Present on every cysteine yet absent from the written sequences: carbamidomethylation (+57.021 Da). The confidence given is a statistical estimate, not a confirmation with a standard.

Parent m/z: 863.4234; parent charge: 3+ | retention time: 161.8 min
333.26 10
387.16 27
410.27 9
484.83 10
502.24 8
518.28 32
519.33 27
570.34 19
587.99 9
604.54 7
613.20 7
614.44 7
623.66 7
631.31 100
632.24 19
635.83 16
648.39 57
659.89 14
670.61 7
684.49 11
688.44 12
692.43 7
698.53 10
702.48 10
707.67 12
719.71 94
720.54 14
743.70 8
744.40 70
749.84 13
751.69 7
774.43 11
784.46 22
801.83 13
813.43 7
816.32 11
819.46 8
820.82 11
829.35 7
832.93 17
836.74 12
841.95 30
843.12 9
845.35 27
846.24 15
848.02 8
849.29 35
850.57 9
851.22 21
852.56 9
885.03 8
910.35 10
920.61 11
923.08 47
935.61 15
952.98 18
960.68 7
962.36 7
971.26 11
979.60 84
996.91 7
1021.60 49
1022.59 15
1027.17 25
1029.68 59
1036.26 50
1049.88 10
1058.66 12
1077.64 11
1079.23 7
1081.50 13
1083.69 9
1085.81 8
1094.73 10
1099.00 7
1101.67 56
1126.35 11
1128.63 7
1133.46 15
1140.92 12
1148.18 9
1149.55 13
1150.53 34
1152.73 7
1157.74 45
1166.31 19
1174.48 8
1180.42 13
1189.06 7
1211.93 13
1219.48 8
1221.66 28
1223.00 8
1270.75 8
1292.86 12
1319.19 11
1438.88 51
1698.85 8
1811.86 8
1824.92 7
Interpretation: (carb)-TIEMLINYEPALQYFAEWWK (0.75)
Measured neutral mass: 2587.248 Da
Ion assignments: 333.26 y2+; 387.16 b3+; 502.24 y3-NH3+; 518.28 b4+; 631.31 b5+; 632.24 b5+ M+1; 648.39 y4+; 659.89 b11++; 702.48 y5-NH3+; 707.67 b12-H2O++; 719.71 y11++ or y5+; 744.40 b6+; 784.46 y12++; 923.08 y14++; 935.61 b15++; 979.60 y15++; 1021.60 b8+; 1022.59 b8+ M+1; 1029.68 y7+; 1036.26 y16++; 1101.67 y17++; 1128.63 b18++; 1150.53 b9+; 1157.74 y8+; 1166.31 y18++; 1221.66 b19++; 1223.00 y19++; 1270.75 y9+; 1438.88 y11+

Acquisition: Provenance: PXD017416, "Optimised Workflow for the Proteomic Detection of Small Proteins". Sample from Bacillus subtilis subsp. subtilis str. 168. Sample details: strain: 168 trp+; material: cells; extract: Lys-C digest; method: LTQ Orbitrap Elite, CID. Fragmentation was carried out by CID. Fragment tolerance: 0.5 m/z.